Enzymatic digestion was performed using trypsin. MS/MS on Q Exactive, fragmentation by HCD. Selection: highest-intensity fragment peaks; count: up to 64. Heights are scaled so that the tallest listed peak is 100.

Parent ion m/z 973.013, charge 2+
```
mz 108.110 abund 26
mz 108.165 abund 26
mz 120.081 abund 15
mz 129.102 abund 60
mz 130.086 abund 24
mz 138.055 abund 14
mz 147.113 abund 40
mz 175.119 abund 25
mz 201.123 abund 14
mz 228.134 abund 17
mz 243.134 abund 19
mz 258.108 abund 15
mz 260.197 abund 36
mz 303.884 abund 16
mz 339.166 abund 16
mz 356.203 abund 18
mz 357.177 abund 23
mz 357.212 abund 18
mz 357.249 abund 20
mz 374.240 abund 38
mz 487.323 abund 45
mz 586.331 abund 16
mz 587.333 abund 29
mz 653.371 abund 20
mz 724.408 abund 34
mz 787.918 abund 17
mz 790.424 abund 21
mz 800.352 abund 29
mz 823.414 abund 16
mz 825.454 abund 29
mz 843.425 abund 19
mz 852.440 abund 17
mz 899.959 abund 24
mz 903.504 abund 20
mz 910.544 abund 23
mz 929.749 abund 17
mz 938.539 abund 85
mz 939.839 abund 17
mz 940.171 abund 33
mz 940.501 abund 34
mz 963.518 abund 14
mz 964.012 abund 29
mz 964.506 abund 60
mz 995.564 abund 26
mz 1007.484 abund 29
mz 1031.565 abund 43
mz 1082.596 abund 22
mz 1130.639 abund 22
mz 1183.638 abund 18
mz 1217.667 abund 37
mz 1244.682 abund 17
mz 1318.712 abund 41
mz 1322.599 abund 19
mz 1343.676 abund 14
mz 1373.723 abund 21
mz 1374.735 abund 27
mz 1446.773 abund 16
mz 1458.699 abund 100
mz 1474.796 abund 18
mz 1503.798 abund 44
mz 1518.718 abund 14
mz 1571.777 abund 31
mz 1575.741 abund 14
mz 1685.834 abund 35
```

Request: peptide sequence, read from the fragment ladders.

Taking the precursor at m/z 973.013 with its charge of 2+, we get a neutral mass of 1944.011 Da.

The y series goes from the C-terminus, and its starting value is water plus a proton (19.018):
y1 147.113: +128.095 = K
y2 260.197: +113.084 = L/I
y3 374.240: +114.043 = N
y4 487.323: +113.083 = L/I
y 1007.484: +520.161 = residues left unassigned
Beyond the last y ion, up to the whole peptide (MH+): 937.53 = residues left unassigned

b ladder, read from the N-terminal end, beginning with a proton (1.007):
b 356.203: +355.196 = residues left unassigned
b 653.371: +297.168 = residues left unassigned
b 724.408: +71.037 = A
b 825.454: +101.046 = T
b 938.539: +113.085 = L/I
b 995.564: +57.025 = G
b 1082.596: +87.032 = S
b 1183.638: +101.042 = T
b 1343.676: +160.038 = C(+57.02)
b 1458.699: +115.023 = D
b 1571.777: +113.078 = L/I
b 1685.834: +114.057 = N
What is left from the last b ion to MH+ less water: 241.17 = possibly K + L/I

Reading, N- to C-terminus: <355.196><297.168>ATLGSTC[Carbamidomethyl]DLNLK (unresolved stretches are given as masses). I and L are not distinguished.

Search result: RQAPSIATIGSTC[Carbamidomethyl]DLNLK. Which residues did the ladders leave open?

355.196 Da is RQA, whose residues add up to 355.197.
297.168 Da is PSI, whose residues add up to 297.169.
Whole peptide: calculated 1944.010 Da, measured 1944.011.

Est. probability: 99%
Fragment annotation: 129.102: y1-H2O | 130.086: y1-NH3 | 147.113: y1 | 201.123: int. SI | 228.134: int. LN | 260.197: y2 | 356.203: b3 | 357.212: y3-NH3 | 374.240: y3 | 487.323: y4 | 653.371: b6 | 724.408: b7 | 825.454: b8 | 843.425: b16++ | 899.959: b17++ | 910.544: a9 | 938.539: b9 | 964.012: precursor-H2O++ | 964.506: precursor-NH3++ | 995.564: b10 | 1007.484: y9 | 1082.596: b11 | 1183.638: b12 | 1343.676: b13 | 1458.699: b14 | 1571.777: b15 | 1685.834: b16